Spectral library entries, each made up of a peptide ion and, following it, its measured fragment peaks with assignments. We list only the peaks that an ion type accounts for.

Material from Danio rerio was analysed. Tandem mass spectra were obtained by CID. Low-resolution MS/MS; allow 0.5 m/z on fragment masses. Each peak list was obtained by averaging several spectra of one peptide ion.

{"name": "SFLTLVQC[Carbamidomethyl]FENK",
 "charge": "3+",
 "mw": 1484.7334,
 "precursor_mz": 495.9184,
 "peak_list": [[207.00, 27, "a2"], [235.00, 26, "b2"], [261.00, 17, "y2"], [395.20, 35, "b7++"], [413.20, 100, "y6++"], [449.20, 16, "b4"], [462.60, 60, "y7++"], [490.00, 89, "precursor-H2O+++"], [519.20, 23, "y8++ or y4-H2O"], [537.20, 35, "y4"], [538.20, 15, "y4 isotope"], [544.20, 34, "b5-H2O"], [548.60, 14, "b9++"], [562.20, 44, "b5"], [563.20, 16, "b5 isotope"], [569.60, 29, "y9++"], [626.20, 97, "y10++"], [661.20, 56, "b11-H2O++ or b6"], [679.20, 12, "y5-H2O"], [680.20, 19, "y5-NH3"], [697.20, 70, "y5"], [698.20, 31, "y5 isotope"]]}
Est. probability: 99%

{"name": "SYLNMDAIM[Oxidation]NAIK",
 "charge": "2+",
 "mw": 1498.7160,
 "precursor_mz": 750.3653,
 "peak_list": [[223.00, 19, "a2"], [445.20, 45, "y4"], [592.40, 100, "y5"], [593.40, 35, "y5 isotope"], [609.20, 26, "b5"], [625.40, 48, "y11++"], [705.40, 48, "y6"], [724.40, 20, "b6"], [741.40, 23, "precursor-H2O++"], [776.40, 65, "y7"], [873.40, 21, "y8-H2O"], [890.40, 19, "b8-H2O"], [891.60, 97, "y8"], [892.60, 38, "y8 isotope"], [908.40, 31, "b8"], [1022.40, 34, "y9"], [1023.60, 26, "y9 isotope"], [1136.60, 47, "y10"], [1137.60, 23, "y10 isotope"], [1223.60, 22, "b11-NH3"], [1224.40, 19, "b11-NH3 isotope"], [1232.60, 17, "y11-NH3"], [1353.60, 40, "b12"], [1354.60, 17, "b12 isotope"]]}
Est. probability: 99%

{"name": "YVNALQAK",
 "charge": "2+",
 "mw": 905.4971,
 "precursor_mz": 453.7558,
 "peak_list": [[235.00, 48, "a2"], [263.20, 19, "b2"], [346.20, 5, "y3"], [377.20, 6, "b3"], [448.20, 9, "b4"], [459.40, 10, "y4"], [530.40, 14, "y5"], [561.40, 7, "b5"], [644.40, 100, "y6"], [645.40, 35, "y6 isotope"]]}
Est. probability: 99%

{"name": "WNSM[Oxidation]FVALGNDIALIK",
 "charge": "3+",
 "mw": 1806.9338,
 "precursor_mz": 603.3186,
 "peak_list": [[260.20, 11, "y2"], [373.20, 8, "y3"], [444.40, 10, "y4"], [478.80, 20, "y9++"], [483.20, 38, "b8++"], [511.80, 19, "b9++"], [514.40, 10, "y10++"], [557.40, 6, "y5"], [597.60, 27, "precursor-H2O+++"], [682.80, 10, "b12++"], [718.40, 19, "b13++"], [775.00, 40, "b14++"], [781.40, 20, "b6"], [782.40, 8, "b6 isotope"], [786.60, 15, "y7"], [831.40, 100, "b15++"], [843.60, 54, "y8"], [844.60, 29, "y8 isotope"], [852.40, 24, "b7"], [853.40, 14, "b7 isotope"], [965.60, 6, "b8"]]}
Est. probability: 99%